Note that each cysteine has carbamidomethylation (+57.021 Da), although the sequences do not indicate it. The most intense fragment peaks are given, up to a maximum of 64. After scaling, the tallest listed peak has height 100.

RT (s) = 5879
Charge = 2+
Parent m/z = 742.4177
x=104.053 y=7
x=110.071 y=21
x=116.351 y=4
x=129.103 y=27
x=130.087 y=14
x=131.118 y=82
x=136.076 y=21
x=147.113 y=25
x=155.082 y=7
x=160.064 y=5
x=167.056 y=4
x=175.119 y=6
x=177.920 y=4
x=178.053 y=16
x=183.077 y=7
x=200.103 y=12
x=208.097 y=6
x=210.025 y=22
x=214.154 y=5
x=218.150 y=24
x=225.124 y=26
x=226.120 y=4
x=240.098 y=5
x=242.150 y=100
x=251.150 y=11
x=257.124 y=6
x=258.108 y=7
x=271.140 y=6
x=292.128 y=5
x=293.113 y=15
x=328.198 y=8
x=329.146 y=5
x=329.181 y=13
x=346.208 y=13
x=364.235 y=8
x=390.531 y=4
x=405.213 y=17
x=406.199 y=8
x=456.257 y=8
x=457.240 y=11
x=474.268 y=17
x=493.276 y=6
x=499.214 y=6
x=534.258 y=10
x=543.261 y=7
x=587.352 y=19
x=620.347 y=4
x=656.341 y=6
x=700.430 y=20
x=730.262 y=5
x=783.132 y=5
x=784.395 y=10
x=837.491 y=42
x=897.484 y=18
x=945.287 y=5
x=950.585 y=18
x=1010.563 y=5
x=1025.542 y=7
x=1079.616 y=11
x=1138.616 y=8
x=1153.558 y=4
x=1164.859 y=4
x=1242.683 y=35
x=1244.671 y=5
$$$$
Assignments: {"147.11": "y1 +K", "218.15": "y2 +A", "346.21": "y3 +Q", "474.27": "y4 +Q", "587.35": "y5 +L", "700.43": "y6 +L", "837.49": "y7 +H", "950.59": "y8 +L", "1079.62": "y9 +E", "1242.68": "y10 +Y", "242.15": "b2 +LQ", "405.21": "b3 +Y", "534.26": "b4 +E", "784.40": "b6 +LH", "897.48": "b7 +L", "1010.56": "b8 +L", "1138.62": "b9 +Q", "129.10": "y1-18", "130.09": "y1-17", "328.20": "y3-18", "329.18": "y3-17", "456.26": "y4-18", "457.24": "y4-17", "225.12": "b2-17", "214.15": "a2", "200.10": "int. QA", "251.15": "int. LH", "257.12": "int. QQ", "292.13": "int. QY", "293.11": "int. YE", "364.24": "int. LHL", "406.20": "int. YEL", "493.28": "int. ELHL", "110.07": "Imm-H", "136.08": "Imm-Y"}
Sequences that fit:
1) LQYELHLLQQAK (99%)
PTMs: none
Elemental formula: C68H110N18O19
Calculated monoisotopic mass: 1482.8195 Da
Explained intensity: 70%
Bond coverage: 10 of 11
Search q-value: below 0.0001
Taxon: Leishmania tarentolae

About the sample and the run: The study's record names Leishmania tarentolae and Trypanosoma cruzi cruzi. Enzyme: trypsin. The data come from Q Exactive.